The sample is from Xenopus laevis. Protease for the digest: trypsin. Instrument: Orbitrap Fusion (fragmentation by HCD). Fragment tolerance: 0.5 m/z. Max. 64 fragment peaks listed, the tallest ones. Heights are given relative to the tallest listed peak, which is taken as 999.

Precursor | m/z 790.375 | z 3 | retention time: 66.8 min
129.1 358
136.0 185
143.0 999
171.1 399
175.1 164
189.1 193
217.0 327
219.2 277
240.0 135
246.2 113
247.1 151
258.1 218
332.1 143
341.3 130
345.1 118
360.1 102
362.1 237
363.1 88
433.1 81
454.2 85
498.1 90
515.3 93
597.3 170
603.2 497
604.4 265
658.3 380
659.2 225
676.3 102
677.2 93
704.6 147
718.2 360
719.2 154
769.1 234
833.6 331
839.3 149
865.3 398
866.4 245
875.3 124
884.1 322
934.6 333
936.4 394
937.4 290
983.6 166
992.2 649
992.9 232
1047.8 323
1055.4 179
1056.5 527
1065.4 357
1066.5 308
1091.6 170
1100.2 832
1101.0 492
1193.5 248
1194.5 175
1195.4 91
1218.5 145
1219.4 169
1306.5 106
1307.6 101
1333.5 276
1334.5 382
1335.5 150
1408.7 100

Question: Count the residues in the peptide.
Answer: Length: 22 residues.

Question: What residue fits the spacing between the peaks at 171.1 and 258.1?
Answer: The peaks are 87.0 apart, matching serine (S) with residue mass 87.0.

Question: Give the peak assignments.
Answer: 143.0 (a(2)) | 171.1 (b(2)) | 175.1 (y(1)) | 240.0 (b(3)-H2O) | 246.2 (y(2)) | 258.1 (b(3)) | 360.1 (y(3)) | 433.1 (y(8)²⁺) | 597.3 (y(11)²⁺) | 603.2 (y(6) or b(6)) | 676.3 (a(7)) | 704.6 (y(13)²⁺ or y(19)³⁺) | 718.2 (y(7)) | 719.2 (y(7) 13C) | 769.1 (y(14)²⁺) | 833.6 (y(15)²⁺) | 865.3 (y(8)) | 866.4 (y(8) 13C) | 884.1 (y(16)²⁺ or b(16)²⁺) | 934.6 (y(17)²⁺) | 936.4 (y(9)) | 937.4 (y(9) 13C) | 992.2 (y(18)²⁺) | 1056.5 (y(19)²⁺) | 1065.4 (y(10)) | 1100.2 (y(20)²⁺) | 1193.5 (y(11)) | 1194.5 (y(11) 13C) | 1306.5 (y(12)) | 1307.6 (y(12) 13C)

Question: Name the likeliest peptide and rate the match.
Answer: GLSEDTTEETLKEAFDGSVNAR (confidence 0.99)

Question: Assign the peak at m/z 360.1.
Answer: The ion at m/z 360.1 is y(3), corresponding to the last 3 residues (NAR), charge 1+.

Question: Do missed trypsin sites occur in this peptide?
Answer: 1, C-terminal to K12.